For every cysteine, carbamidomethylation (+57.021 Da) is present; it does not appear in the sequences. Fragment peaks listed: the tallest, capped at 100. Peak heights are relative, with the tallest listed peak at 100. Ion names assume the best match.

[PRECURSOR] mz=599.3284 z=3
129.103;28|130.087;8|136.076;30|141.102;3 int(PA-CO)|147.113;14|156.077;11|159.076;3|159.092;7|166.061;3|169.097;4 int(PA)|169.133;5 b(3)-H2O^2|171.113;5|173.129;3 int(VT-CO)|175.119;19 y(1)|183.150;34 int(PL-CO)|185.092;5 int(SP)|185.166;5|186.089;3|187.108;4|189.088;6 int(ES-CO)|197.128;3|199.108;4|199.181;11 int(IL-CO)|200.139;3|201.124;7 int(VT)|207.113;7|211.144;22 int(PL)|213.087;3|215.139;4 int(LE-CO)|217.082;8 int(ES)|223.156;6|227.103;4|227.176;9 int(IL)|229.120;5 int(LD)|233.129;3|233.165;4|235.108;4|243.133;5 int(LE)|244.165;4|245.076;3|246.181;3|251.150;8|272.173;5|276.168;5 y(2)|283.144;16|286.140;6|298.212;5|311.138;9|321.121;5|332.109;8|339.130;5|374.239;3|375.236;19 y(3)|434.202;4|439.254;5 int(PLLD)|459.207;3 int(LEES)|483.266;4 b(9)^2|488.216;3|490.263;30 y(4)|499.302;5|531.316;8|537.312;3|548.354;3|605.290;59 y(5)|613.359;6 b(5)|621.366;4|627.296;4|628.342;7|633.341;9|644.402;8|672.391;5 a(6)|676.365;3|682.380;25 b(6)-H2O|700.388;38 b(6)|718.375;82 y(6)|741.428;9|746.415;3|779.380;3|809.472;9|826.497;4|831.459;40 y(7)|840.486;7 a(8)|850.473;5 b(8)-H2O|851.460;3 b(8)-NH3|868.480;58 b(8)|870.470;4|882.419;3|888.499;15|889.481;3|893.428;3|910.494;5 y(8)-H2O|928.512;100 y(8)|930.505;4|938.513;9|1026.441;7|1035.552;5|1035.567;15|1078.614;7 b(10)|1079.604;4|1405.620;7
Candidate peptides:
1. KILEESPAPLLDDVTR: 0.99
Modifications: none; Monoisotopic mass: 1794.9727 Da; Precursor error: -5.2 ppm; Protein match: Uncharacterized protein (SMACR_01282, A0A8S8ZXI4); Location: 287-302; Species: Sordaria macrospora

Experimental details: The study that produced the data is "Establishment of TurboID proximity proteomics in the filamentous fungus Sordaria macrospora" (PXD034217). Sample source (organism): Sordaria macrospora. Conditions of this sample: material: mycelium; medium: Sordaria Westergaard's medium with 50 nM biotin and 40 mg/L arginine; time: 4 days growth; treatment: biotin boost 10 µM, 30 min; extract: biotin affinity purification (Strep-Tactin). For digestion, trypsin was used. Instrument for these spectra: Q Exactive HF. Charge deconvolution was applied to those fragments whose charge was readable.